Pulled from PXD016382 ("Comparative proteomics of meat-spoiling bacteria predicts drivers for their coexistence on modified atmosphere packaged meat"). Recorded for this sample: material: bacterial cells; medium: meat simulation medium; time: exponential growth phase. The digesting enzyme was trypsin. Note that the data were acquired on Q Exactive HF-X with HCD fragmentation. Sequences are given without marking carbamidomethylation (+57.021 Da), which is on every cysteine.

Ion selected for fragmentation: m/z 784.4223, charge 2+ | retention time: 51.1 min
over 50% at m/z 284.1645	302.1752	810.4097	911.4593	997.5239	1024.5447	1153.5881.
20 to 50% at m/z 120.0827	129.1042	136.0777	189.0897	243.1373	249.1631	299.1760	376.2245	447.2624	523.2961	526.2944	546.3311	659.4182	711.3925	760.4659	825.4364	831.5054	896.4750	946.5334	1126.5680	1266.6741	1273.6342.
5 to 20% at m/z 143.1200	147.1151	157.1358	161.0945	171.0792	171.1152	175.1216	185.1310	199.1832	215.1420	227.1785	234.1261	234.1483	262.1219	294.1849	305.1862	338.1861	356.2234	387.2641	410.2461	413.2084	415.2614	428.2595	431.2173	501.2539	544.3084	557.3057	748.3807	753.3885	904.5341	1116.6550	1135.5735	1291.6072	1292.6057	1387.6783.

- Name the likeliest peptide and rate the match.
  TSIIEITGTETQFK (firm, 99%)

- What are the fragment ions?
  immonium F at 120.0827, y1-H2O at 129.1042, y1 at 147.1151, a2 at 161.0945, b2-H2O at 171.0792, b2 at 189.0897, b3-H2O at 284.1645, y2 at 294.1849, b3 at 302.1752, IIE internal at 356.2234, a4 at 387.2641, b4 at 415.2614, y4 at 523.2961, b5-H2O at 526.2944, b5 at 544.3084, y6 at 753.3885, y7 at 810.4097, y8 at 911.4593, y9 at 1024.5447, y10-H2O at 1135.5735, y10 at 1153.5881, y11 at 1266.6741

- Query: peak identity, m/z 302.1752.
  mz=302.1752; ion=b3; description=the first 3 residues (TSI), charge 1+

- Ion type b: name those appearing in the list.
  b2, b3, b4 and b5.

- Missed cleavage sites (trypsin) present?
  None were missed.

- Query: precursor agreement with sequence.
  The m/z should be 784.4143 in theory, so the error is +10.2 ppm.